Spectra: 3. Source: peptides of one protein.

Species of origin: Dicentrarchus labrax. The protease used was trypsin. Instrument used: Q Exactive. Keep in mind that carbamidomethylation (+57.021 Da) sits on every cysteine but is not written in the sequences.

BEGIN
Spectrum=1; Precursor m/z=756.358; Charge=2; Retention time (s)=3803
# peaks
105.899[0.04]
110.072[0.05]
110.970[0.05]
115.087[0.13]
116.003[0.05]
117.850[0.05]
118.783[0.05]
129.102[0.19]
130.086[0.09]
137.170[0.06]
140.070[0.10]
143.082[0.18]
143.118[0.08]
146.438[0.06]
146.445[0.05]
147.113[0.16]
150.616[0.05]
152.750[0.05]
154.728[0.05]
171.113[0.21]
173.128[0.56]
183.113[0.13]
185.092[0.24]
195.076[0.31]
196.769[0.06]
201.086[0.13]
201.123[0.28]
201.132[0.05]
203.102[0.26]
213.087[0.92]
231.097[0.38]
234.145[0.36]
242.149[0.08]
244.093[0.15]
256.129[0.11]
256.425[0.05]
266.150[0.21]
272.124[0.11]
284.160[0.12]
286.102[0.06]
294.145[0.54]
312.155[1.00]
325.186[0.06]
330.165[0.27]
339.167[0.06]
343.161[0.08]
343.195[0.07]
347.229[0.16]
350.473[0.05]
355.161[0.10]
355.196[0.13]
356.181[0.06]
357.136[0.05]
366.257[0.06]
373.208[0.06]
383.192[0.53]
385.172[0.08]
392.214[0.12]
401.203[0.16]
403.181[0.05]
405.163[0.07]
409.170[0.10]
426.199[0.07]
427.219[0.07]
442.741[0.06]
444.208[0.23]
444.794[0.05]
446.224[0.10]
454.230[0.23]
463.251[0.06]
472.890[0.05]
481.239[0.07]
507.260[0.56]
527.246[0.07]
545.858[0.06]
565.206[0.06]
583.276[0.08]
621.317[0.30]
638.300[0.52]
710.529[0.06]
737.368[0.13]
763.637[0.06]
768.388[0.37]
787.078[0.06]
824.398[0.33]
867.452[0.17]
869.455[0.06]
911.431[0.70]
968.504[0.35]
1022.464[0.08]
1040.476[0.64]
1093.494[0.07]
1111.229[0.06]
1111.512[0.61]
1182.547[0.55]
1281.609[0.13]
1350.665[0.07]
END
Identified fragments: 147.113 [y1], 234.145 [y2], 347.229 [y3], 507.260 [y4], 638.300 [y5], 737.368 [y6], 824.398 [y7], 911.431 [y8], 1040.476 [y9], 1111.512 [y10], 1182.547 [y11], 1281.609 [y12], 231.097 [b2], 330.165 [b3], 401.203 [b4], 129.102 [y1-H2O], 130.086 [y1-NH3], 1022.464 [y9-H2O], 1093.494 [y10-H2O], 213.087 [b2-H2O], 312.155 [b3-H2O], 383.192 [b4-H2O], 454.230 [b5-H2O], 583.276 [b6-H2O], 203.102 [a2], 373.208 [a4], 115.087 [internal-AA-CO], 143.082 [internal-AA], 143.118 [internal-VA-CO], 171.113 [internal-VA], 173.128 [internal-TV-CO], 183.113 [internal-TV-H2O], 201.086 [internal-AE], 201.123 [internal-TV], 242.149 [internal-VAA], 272.124 [internal-AAE], 343.195 [internal-TVAA], 403.181 [internal-ESSV], 405.163 [internal-MCL]
Possible sequences:
#1 ETVAAESSVMCLSK	confident, 99%

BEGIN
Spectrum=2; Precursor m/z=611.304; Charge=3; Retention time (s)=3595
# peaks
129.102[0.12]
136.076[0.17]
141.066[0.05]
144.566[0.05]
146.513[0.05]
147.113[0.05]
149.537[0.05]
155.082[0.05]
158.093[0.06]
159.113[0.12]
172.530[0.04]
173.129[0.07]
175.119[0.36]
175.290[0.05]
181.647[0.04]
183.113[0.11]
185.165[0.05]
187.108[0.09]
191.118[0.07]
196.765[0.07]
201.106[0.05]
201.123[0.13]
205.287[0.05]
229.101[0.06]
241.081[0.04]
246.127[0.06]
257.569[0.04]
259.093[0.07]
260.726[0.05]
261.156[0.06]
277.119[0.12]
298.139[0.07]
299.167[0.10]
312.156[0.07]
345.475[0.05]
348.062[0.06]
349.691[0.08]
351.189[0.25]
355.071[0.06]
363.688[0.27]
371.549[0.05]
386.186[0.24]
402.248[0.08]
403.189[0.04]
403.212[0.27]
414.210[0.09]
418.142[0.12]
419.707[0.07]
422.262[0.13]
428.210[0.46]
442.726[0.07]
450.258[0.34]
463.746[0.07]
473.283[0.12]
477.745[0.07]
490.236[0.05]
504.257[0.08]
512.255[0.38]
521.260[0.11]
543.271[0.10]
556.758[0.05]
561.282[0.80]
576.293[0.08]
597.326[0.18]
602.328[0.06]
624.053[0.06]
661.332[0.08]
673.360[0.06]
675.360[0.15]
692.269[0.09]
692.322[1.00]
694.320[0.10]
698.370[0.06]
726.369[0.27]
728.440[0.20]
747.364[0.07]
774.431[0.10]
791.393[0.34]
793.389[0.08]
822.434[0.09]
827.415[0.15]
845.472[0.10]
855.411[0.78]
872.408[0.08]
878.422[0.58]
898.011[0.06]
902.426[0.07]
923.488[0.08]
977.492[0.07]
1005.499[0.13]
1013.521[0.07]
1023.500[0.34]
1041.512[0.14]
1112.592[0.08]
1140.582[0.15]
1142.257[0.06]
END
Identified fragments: 175.119 [y1], 403.212 [y3], 504.257 [y4], 561.282 [y5], 692.322 [y6], 791.393 [y7], 878.422 [y8], 977.492 [y9], 351.189 [b3], 450.258 [b4], 597.326 [b5], 299.167 [b5++], 726.369 [b6], 363.688 [b6++], 855.411 [b7], 428.210 [b7++], 477.745 [b8++], 1041.512 [b9], 521.260 [b9++], 1140.582 [b10], 158.093 [y1-NH3], 386.186 [y3-NH3], 543.271 [y5-H2O], 1023.500 [b9-H2O], 512.255 [b9-H2O++], 422.262 [a4], 698.370 [a6], 827.415 [a7], 1013.521 [a9], 1112.592 [a10], 159.113 [internal-VS-CO], 187.108 [internal-VS], 201.106 [internal-PM-CO], 229.101 [internal-PM], 241.081 [internal-EE-H2O], 259.093 [internal-EE], 277.119 [internal-FE]
Possible sequences:
#1 RGHVFEEVSVMGTPMR	confident, 99%

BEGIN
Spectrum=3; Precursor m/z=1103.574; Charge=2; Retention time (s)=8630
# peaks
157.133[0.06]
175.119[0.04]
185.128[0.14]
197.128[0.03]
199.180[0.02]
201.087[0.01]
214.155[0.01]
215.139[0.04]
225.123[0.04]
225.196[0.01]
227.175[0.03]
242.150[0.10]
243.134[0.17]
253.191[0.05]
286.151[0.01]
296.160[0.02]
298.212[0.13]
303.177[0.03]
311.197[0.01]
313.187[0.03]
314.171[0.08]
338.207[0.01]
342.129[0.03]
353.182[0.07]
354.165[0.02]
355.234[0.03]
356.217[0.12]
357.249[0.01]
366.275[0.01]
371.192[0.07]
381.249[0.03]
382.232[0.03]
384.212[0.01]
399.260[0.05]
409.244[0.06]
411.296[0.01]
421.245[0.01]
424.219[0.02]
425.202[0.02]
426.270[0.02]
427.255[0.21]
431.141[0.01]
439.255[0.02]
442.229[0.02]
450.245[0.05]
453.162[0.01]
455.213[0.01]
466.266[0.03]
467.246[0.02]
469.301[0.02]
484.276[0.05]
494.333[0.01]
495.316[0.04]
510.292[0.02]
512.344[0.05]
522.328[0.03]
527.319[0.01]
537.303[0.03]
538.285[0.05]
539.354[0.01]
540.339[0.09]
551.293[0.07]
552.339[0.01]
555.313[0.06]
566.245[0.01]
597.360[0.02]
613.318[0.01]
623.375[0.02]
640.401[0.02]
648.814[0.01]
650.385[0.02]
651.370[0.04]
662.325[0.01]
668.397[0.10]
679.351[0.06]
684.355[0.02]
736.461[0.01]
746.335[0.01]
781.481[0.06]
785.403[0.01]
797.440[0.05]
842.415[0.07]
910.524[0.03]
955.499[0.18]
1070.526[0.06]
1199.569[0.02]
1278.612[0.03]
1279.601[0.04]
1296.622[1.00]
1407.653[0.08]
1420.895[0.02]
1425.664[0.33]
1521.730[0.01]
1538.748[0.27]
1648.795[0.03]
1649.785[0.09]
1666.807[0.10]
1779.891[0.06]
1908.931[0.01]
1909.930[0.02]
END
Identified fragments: 175.119 [y1], 303.177 [y2], 450.245 [y3], 551.293 [y4], 679.351 [y5], 842.415 [y6], 955.499 [y7], 1070.526 [y8], 1199.569 [y9], 1296.622 [y10], 648.814 [y10++], 1425.664 [y11], 1538.748 [y12], 1666.807 [y13], 1779.891 [y14], 1908.931 [y15], 185.128 [b2], 298.212 [b3], 427.255 [b4], 540.339 [b5], 668.397 [b6], 781.481 [b7], 910.524 [b8], 286.151 [y2-NH3], 662.325 [y5-NH3], 1278.612 [y10-H2O], 1279.601 [y10-NH3], 1407.653 [y11-H2O], 1521.730 [y12-NH3], 1648.795 [y13-H2O], 1649.785 [y13-NH3], 409.244 [b4-H2O], 522.328 [b5-H2O], 650.385 [b6-H2O], 651.370 [b6-NH3], 157.133 [a2], 399.260 [a4], 512.344 [a5], 640.401 [a6], 199.180 [internal-LL-CO], 214.155 [internal-LQ-CO], 215.139 [internal-LE-CO], 225.123 [internal-LE-H2O], 227.175 [internal-LL], 242.150 [internal-LQ], 243.134 [internal-LE], 338.207 [internal-LLE-H2O], 342.129 [internal-PED], 353.182 [internal-ELQ-H2O], 355.234 [internal-LQL], 356.217 [internal-LLE], 371.192 [internal-ELQ], 455.213 [internal-PEDL], 469.301 [internal-LLEL], 484.276 [internal-LELQ], 746.335 [internal-PEDLYQ], 1909.930 [y15 isotope]
Possible sequences:
#1 ALLELQLEPEDLYQTFQR	confident, 99%

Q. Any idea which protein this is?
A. Elongation factor 2 (LOC127349691, A0A8C4GKB0).

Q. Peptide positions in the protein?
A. ALLELQLEPEDLYQTFQR (169-186), ETVAAESSVMCLSK (587-600), RGHVFEEVSVMGTPMR (773-788).

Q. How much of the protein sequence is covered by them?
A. The covered part amounts to 48 of 864 residues (6%).